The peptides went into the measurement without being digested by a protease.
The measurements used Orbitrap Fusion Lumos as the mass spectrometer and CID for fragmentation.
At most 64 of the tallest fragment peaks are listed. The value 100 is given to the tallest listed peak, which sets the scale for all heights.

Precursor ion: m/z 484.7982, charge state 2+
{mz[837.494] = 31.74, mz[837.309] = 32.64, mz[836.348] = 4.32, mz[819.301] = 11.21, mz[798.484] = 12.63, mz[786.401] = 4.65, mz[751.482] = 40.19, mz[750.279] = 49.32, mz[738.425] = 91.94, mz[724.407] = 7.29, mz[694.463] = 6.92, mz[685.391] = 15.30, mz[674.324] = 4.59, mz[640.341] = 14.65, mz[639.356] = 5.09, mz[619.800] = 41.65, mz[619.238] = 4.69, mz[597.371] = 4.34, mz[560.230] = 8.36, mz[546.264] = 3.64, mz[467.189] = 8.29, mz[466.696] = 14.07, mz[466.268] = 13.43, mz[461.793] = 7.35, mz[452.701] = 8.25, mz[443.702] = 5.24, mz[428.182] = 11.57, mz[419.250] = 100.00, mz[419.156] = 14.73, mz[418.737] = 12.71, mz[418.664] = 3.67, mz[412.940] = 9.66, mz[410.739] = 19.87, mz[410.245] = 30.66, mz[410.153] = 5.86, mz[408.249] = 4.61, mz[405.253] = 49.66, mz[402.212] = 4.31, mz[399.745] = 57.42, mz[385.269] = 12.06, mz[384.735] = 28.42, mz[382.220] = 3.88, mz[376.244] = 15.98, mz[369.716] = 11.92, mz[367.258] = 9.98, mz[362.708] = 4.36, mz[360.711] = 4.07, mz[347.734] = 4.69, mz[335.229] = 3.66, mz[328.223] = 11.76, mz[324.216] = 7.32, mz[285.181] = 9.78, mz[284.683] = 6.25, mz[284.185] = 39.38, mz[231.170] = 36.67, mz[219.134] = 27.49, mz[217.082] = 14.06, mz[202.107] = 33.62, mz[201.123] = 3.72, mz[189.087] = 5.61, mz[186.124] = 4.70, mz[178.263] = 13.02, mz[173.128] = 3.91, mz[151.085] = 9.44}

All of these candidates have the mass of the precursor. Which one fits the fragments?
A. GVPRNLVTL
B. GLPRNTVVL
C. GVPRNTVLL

Final answer: B, GLPRNTVVL. The matched b and y ions number 3 for A, 8 for B and 5 for C.

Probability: 90%
Fragment matches:
| m/z | ion |
|---|---|
| 231.170 | y2 |
| 360.711 | b7-H2O 2+ |
| 369.716 | b7 2+ |
| 399.745 | y7 2+ |
| 410.245 | b8-H2O 2+ |
| 410.739 | b8-NH3 2+ |
| 419.250 | b8 2+ |
| 639.356 | b6 |
| 738.425 | b7 |
| 798.484 | y7 |
| 837.494 | b8 |
Further peaks fit a co-eluting peptide: SEGPLRPVL (2+), giving b2 217.082, y3 328.223, b6 640.341, y6 694.463, y7 751.482